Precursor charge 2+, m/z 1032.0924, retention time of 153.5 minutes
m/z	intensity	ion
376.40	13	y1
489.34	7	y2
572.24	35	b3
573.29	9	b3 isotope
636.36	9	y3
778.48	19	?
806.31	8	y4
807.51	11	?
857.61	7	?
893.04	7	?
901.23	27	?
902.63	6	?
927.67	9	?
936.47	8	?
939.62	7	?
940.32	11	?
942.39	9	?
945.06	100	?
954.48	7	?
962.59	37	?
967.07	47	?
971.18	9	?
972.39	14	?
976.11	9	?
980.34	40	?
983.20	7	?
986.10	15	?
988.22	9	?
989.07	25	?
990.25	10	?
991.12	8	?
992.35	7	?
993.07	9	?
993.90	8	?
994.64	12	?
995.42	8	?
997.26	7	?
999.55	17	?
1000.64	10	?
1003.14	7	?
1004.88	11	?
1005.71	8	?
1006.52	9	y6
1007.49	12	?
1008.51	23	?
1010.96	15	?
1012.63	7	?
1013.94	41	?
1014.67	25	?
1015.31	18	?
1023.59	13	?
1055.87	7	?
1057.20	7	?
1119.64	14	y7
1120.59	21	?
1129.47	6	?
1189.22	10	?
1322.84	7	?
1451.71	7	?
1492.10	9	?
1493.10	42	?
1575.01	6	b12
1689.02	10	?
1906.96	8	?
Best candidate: [+229.1629]-VQDGLSDIAEK[+42.0106]FLK[+229.1629]
Estimated confidence: 0.90
PTMs: a TMT 6/10/11-plex tag on the N-terminus, acetylation on K11 and a TMT 6/10/11-plex tag on K14
Calculated mass: 2062.1716 Da
Mass error: -0.7 ppm
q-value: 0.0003
Protein match: Transcriptional regulator ATRX (ATRX, P46100)
Position in protein: 957-970
Order not shown by the fragments: V1-D3, G4-D7, A9-E10

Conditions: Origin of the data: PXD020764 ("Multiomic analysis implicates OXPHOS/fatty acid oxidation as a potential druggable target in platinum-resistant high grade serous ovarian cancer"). Sample: Homo sapiens. Cell lysates digested, acetyl-lysine peptides enriched with an antibody, TMT-10plex labelled with a pooled bridge channel, analysed by LC-MS/MS on an Orbitrap Fusion. Protein digestion was performed with trypsin. The instrument in this experiment was Orbitrap Fusion; ions were fragmented by CID. Fragment m/z values are accurate only to about 0.5.